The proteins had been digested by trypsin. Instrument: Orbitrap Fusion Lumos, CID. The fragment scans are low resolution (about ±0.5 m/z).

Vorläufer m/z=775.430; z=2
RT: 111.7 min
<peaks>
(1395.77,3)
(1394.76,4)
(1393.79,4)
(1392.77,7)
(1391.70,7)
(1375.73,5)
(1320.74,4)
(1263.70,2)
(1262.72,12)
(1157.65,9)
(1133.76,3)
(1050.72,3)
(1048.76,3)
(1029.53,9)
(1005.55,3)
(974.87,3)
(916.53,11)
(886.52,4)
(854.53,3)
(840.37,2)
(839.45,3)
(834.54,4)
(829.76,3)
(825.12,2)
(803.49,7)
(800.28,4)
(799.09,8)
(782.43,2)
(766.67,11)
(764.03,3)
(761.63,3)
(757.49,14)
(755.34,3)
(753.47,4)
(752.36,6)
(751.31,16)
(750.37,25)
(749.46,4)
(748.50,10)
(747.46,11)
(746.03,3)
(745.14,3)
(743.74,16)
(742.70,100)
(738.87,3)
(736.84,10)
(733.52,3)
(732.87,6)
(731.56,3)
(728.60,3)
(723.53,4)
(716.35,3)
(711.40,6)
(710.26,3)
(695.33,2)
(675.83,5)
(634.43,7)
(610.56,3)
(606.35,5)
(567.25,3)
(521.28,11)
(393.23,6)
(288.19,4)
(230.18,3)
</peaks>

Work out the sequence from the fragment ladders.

A neutral mass of 1548.845 Da follows from the precursor at m/z 775.430 with charge 2+.

y series, C-terminal residue first, counted from water plus a proton (19.018):
y2 288.19: +269.17 = a gap consistent with L/I + R
y 716.35: +428.16 = a gap consistent with A + K(+229.16)
y 803.49: +87.14 = S
y 916.53: +113.04 = L/I
y 1029.53: +113.00 = L/I
y 1157.65: +128.12 = Q
Subtracting the last y ion from MH+: 392.20 = Y with the terminal +229.16

Beginning at a proton (1.007), read the b ions from the N-terminus:
b1 393.23: +392.22 = Y with the terminal +229.16
b2 521.28: +128.05 = Q
b3 634.43: +113.15 = L/I
b4 747.46: +113.03 = L/I
b5 834.54: +87.08 = S
b7 1005.55: +171.01 = a gap consistent with G + N
b8 1133.76: +128.21 = Q
b9 1262.72: +128.96 = E
b10 1375.73: +113.01 = L/I
Spacing between the final b ion and MH+ minus water: 156.11 = R

Reading, N- to C-terminus: (tmt)-YQLLS<gap 171.01>QELR (unresolved stretches are given as masses). L is written for L/I.

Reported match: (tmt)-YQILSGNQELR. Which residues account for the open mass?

171.01: GN, 171.064 by calculation
Its calculated mass is 1548.846 Da, and the precursor gives 1548.845.

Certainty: firm
Fragment annotation:
1262.72  b9
521.28  b2
747.46  b4
916.53  y8
766.67  parent-H2O(2+)
1157.65  y10
1029.53  y9
803.49  y7
634.43  b3
393.23  b1
1375.73  b10
606.35  a3
288.19  y2
834.54  b5
1005.55  b7
716.35  y6
1133.76  b8
1263.70  b9 M+1